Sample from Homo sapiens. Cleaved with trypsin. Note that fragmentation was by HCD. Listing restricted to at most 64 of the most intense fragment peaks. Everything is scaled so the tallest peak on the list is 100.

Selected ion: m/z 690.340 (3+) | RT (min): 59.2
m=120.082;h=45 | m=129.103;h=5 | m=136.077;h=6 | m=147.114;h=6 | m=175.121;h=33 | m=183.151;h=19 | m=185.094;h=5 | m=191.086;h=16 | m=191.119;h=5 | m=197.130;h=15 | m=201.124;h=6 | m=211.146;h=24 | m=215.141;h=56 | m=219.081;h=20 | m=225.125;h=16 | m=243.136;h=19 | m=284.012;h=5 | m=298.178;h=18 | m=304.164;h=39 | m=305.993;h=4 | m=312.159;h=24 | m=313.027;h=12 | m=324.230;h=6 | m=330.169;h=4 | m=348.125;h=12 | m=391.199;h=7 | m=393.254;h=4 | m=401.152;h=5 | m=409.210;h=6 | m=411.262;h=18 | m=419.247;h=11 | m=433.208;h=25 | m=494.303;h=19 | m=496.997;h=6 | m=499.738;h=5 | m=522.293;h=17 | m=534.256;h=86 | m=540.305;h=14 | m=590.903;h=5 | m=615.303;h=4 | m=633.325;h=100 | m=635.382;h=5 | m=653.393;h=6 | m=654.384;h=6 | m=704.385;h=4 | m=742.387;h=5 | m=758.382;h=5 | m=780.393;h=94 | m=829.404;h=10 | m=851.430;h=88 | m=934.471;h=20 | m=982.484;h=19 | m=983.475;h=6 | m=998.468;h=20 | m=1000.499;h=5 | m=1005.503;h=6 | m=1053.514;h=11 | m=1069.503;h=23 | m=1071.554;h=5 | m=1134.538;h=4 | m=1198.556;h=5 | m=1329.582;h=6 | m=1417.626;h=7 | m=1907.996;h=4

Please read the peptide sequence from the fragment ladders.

Taking the precursor at m/z 690.340 with its charge of 3+, we get a neutral mass of 2067.998 Da.

Reading from the C-terminal end, the y series starts at water plus a proton (19.018):
y1 175.121: +156.103 = R
y2 304.164: +129.043 = E
y3 433.208: +129.044 = E
y4 534.256: +101.048 = T
y5 633.325: +99.069 = V
y6 780.393: +147.068 = F
y7 851.430: +71.037 = A
y8 998.468: +147.038 = M(+15.99)
y9 1069.503: +71.035 = A
y10 1198.556: +129.053 = E
y11 1329.582: +131.026 = M
From the last y ion up to MH+: 739.42 = a gap, not read here

b ladder from the N-terminus, baseline proton = 1.007:
b2 243.136: +242.129 = a gap that could be E + L/I, or K + N
b3 330.169: +87.033 = S
b5 540.305: +210.136 = a gap that could be L/I + P
b6 653.393: +113.088 = L/I
b(n) 1000.499: +347.106 = a gap, not read here
b(n) 1071.554: +71.055 = A

Joining the ladders at b 653.393 and y 1329.582: 87.04 = S

Partial sequence: [242.129 Da]S[210.136 Da]LSMEAM[Oxidation]AFVTEER. L stands for leucine or isoleucine, which have the same mass.

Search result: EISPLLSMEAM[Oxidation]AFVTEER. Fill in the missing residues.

Gap 242.129 -> EI (242.127)
Gap 210.136 -> PL (210.137)
Total: 2067.986 Da calculated, 2067.998 Da from the precursor.

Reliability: almost certain, 99%
Peak assignments: y_1+ = 175.121; y_2+ = 304.164; y_3+ = 433.208; y_4+ = 534.256; y_5+ = 633.325; y_6+ = 780.393; y_7+ = 851.430; y_8+ = 998.468; y_8++ = 499.738; y_9+ = 1069.503; y_10+ = 1198.556; y_11+ = 1329.582; b_2+ = 243.136; b_3+ = 330.169; b_5+ = 540.305; b_6+ = 653.393; b_9+ = 1000.499; b_10+ = 1071.554; y_8-CH4SO+ = 934.471; y_9-CH4SO+ = 1005.503; b_2-H2O+ = 225.125; b_3-H2O+ = 312.159; b_4-H2O+ = 409.210; b_5-H2O+ = 522.293; b_6-H2O+ = 635.382; a_2+ = 215.141; int. PL-CO = 183.151; int. SP = 185.094; int. SM-CO = 191.086; int. IS = 201.124; int. PL = 211.146; int. SM = 219.081; int. ISP = 298.178; int. PLL = 324.230; int. SME = 348.125; int. ISPL = 411.262; imm. F = 120.082